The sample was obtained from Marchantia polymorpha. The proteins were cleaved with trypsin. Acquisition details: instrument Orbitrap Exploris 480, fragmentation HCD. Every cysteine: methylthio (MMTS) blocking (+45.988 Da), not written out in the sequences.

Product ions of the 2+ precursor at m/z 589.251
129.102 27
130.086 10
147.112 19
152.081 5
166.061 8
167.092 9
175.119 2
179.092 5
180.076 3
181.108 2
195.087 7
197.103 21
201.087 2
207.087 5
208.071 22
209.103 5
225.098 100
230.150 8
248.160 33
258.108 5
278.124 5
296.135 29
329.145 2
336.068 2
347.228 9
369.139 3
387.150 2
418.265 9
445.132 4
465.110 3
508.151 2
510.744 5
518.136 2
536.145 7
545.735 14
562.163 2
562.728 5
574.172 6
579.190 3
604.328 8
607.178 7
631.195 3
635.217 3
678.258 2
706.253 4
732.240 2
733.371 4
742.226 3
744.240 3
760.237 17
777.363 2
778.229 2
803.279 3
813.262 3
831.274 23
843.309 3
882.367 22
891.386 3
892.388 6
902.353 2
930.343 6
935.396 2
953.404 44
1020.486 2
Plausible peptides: {"SHACEGEAVTK": "99%"}
Modified residues: only the fixed ones; Bonds covered: 10 of 10; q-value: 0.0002; Residues whose order the peaks leave open: none
Labelled peaks: 129.102 is y1-H2O+, 130.086 is y1-NH3+, 147.112 is y1+, 181.108 is int HA-CO, 197.103 is a2+, 201.087 is int EA, 207.087 is b2-H2O+, 209.103 is int HA, 225.098 is b2+, 230.150 is y2-H2O+, 248.160 is y2+, 258.108 is int GEA, 278.124 is b3-H2O+, 296.135 is b3+, 336.068 is int CEG, 347.228 is y3+, 387.150 is int EGEA, 418.265 is y4+, 445.132 is b4+, 465.110 is int CEGE, 545.735 is y10++, 574.172 is b5+, 604.328 is y6+, 631.195 is b6+, 732.240 is a7+, 733.371 is y7+, 742.226 is b7-H2O+, 760.237 is b7+, 803.279 is a8+, 813.262 is b8-H2O+, 831.274 is b8+, 882.367 is y8+, 902.353 is a9+, 930.343 is b9+, 935.396 is y9-H2O+, 953.404 is y9+